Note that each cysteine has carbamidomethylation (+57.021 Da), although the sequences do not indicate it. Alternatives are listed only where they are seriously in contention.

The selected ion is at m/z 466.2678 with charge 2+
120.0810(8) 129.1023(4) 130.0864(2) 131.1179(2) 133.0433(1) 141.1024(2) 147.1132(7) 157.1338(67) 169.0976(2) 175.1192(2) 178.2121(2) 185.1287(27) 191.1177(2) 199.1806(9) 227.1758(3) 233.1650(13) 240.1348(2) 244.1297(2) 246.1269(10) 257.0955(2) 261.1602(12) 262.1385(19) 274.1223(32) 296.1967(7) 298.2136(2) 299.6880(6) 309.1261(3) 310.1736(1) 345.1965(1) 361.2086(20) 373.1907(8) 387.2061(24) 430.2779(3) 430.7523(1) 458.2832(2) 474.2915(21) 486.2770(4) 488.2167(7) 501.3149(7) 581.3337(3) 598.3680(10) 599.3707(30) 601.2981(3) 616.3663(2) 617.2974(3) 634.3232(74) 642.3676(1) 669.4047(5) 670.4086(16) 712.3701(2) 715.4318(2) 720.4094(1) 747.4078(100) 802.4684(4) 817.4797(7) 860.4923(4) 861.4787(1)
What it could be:
- ALICLVDK: 99%
Modified residues: only the fixed ones
Molecular formula: C41H74N10O12S
Theoretical neutral mass: 930.5208 Da
Error: +0.2 ppm
Explained intensity: 73%
Bond coverage: 7 of 7
Order not fixed by the main ion series: none
Matched peaks: 129.1023 (y1-H2O+) | 130.0864 (y1-NH3+) | 133.0433 (immonium C(cam)) | 147.1132 (y1+) | 157.1338 (a2+) | 185.1287 (b2+) | 199.1806 (int. LI-CO) | 227.1758 (int. LI) | 244.1297 (y2-H2O+) | 246.1269 (int. IC-CO) | 262.1385 (y2+) | 274.1223 (int. IC) | 298.2136 (b3+) | 361.2086 (y3+) | 373.1907 (int. CLV) | 387.2061 (int. LIC) | 430.7523 (y7++) | 474.2915 (y4+) | 486.2770 (int. ICLV) | 488.2167 (int. CLVD) | 617.2974 (y5-NH3+) | 634.3232 (y5+) | 747.4078 (y6+) | 860.4923 (y7+)

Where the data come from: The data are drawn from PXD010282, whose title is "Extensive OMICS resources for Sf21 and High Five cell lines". Species in the dataset: Spodoptera frugiperda and Trichoplusia ni. Sample conditions: strain: High Five; material: cells; extract: tryptic peptides, high pH reversed-phase prefractionated; method: MaxQuant Andromeda peak list, HCD FTMS. Proteolysis was carried out with trypsin. Note that fragments of known charge are reported as if singly charged.